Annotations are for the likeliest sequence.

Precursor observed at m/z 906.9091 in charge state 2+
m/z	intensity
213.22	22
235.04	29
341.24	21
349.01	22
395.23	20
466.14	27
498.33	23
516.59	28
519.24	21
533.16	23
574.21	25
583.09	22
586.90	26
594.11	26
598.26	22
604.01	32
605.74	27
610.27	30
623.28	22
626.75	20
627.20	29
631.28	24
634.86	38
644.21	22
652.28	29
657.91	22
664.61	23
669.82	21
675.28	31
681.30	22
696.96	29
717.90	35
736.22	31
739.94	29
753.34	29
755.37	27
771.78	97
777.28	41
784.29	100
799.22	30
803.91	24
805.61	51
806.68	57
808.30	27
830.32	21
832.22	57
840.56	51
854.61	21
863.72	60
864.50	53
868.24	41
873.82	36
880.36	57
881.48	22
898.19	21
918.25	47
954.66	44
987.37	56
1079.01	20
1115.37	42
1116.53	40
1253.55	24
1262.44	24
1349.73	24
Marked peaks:
- 466.14: y3
- 533.16: a5
- 626.75: y9 2+
- 652.28: y4
- 675.28: y10 2+
- 681.30: b6-NH3
- 753.34: y5
- 808.30: b7-H2O
- 898.19: precursor-H2O 2+
- 987.37: y7
- 1115.37: y8
- 1349.73: y10
Best hit: YGENPHQYATWYQR (prob. 0.99)
Modified residues: none
Precursor mass error: +1.1 ppm
Matched intensity: 17%
Bonds covered: 7 of 13
Source protein: Bifunctional purine biosynthesis protein PurH (purH, Q116T4)
Protein positions: 221-234
Measured neutral mass: 1811.804 Da

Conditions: Species of origin: Trichodesmium erythraeum IMS101. Sample details: strain: IMS101. For digestion, trypsin was used. The mass spectrometer was Orbitrap Fusion. Fragment m/z values are accurate only to about 0.5.